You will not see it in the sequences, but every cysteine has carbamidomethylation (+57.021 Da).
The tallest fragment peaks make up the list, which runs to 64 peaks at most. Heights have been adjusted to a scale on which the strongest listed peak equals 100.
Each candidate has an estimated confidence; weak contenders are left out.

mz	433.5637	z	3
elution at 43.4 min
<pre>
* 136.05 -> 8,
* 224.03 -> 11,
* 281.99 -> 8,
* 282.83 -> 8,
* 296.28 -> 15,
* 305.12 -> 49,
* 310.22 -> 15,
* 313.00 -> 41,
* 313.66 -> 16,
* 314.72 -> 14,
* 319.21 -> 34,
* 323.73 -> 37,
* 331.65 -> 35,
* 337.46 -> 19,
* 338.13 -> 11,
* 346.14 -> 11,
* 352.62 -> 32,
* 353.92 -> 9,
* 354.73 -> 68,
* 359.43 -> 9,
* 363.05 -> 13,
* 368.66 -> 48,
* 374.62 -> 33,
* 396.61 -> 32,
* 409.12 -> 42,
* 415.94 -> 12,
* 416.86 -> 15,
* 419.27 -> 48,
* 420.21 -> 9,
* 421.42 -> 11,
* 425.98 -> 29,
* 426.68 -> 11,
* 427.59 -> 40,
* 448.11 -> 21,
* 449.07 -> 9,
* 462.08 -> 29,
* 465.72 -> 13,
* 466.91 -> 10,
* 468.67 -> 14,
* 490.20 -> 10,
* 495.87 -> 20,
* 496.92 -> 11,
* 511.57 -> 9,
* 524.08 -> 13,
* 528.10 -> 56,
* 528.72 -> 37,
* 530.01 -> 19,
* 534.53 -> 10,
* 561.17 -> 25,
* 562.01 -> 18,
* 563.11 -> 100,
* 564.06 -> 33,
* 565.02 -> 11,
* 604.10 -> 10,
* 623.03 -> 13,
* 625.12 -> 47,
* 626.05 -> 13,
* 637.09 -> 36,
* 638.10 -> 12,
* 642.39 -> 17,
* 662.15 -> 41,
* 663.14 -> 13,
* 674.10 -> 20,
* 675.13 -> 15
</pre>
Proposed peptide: LGHDTLVDGMLK, probability 70% or LGHDTIVDGMLK, probability 25%
Precursor neutral mass: 1297.669 Da
Marked peaks for the first candidate:
319.21,b6 2+
331.65,y6 2+
368.66,b7 2+
425.98,b8 2+
427.59,prec-H2O 3+
448.11,y4
524.08,b5
563.11,y5
564.06,y5 iso1
637.09,b6
638.10,b6 iso1
662.15,y6
663.14,y6 iso1

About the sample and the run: Enzymatic digestion was performed using trypsin. Spectra were acquired by CID fragmentation. Fragments were measured at unit resolution, so match them within 0.5 m/z.